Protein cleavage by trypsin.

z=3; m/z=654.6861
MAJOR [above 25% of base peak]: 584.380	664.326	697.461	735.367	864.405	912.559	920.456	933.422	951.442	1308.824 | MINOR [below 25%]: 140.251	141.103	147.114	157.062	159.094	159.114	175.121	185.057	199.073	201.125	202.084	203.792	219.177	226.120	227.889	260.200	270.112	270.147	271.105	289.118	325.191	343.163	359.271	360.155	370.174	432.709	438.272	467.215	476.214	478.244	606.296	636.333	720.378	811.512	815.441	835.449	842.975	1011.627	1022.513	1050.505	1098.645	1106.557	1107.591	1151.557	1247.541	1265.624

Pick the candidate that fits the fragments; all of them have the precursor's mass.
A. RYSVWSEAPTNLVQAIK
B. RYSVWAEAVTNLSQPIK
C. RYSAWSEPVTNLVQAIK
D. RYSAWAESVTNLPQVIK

Option D: RYSAWAESVTNLPQVIK. Ion matches (b and y): 2 for A, 2 for B, 4 for C and 18 for D.

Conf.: very high
Fragment annotation: [(584.380, "y5"), (912.559, "y8"), (864.405, "b7"), (933.422, "b8-H2O"), (664.326, "b5"), (735.367, "b6"), (951.442, "b8"), (697.461, "y6"), (147.114, "y1"), (811.512, "y7"), (1151.557, "b10"), (325.191, "internal-NLP"), (636.333, "a5"), (201.125, "internal-VT"), (438.272, "internal-LPQV"), (260.200, "y2"), (467.215, "b8-H2O++"), (1050.505, "b9"), (226.120, "internal-PQ"), (1098.645, "y10"), (1022.513, "a9"), (432.709, "b7++"), (1011.627, "y9"), (359.271, "y3"), (478.244, "b4"), (159.094, "immonium W"), (476.214, "b8++")]